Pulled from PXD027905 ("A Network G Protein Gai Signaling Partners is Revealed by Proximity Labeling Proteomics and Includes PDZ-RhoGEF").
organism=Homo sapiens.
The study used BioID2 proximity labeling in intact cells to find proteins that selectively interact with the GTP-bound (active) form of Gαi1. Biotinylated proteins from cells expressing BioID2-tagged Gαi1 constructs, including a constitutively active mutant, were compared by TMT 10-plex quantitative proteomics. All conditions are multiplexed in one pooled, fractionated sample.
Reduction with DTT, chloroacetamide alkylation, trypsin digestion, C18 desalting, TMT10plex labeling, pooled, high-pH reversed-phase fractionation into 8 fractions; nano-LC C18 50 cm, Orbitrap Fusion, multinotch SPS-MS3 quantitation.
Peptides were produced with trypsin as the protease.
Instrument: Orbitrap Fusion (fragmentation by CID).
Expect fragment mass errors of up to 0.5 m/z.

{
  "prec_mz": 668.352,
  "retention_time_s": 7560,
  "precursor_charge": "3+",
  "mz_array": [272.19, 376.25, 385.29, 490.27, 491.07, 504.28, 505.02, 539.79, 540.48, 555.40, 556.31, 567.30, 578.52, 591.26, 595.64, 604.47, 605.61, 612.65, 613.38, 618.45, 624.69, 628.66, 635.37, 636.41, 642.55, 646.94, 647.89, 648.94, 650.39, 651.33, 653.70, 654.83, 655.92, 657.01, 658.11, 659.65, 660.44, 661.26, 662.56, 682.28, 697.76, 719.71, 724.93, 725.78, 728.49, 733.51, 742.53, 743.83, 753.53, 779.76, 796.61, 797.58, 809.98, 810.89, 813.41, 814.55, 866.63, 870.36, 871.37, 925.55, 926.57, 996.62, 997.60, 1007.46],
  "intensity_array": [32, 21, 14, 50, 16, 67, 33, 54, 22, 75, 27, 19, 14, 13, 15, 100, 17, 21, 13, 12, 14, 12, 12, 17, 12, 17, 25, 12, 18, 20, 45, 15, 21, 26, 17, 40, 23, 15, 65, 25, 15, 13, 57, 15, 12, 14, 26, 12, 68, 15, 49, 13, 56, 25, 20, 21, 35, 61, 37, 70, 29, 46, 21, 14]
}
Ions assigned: y2 (272.19) | y3 (385.29) | y5 (555.40) | y7 (796.61) | y8 (925.55) | y9 (996.62) | y10^2 (567.30) | b4 (682.28) | b5 (813.41) | b6 (870.36) | b7 (1007.46) | b7^2 (504.28) | b8^2 (539.79) | b9^2 (604.47) | b11^2 (724.93) | b12^2 (753.53) | b13^2 (809.98) | b14^2 (866.63) | precursor-H2O^3 (662.56) | y5 isotope (556.31) | y7 isotope (797.58) | b6 isotope (871.37) | y8 isotope (926.57) | y9 isotope (997.60)
Hits: {"[TMT6plex]-SFSMMGHAEQLGLIPR": "99%"}
Molecular formula: C85[13C]4H144N23[15N]O24S2
Calculated mass: 2002.0331 Da
Cleavages seen: 10 of 15
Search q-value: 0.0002
Protein match: Kinesin-like protein KIF13A (KIF13A, Q9H1H9)
Protein positions: 109-124
Protein's organism: Homo sapiens
Precursor neutral mass: 2002.034 Da
Order not fixed by the main ion series: S1-M4, Q10-L11, P15-R16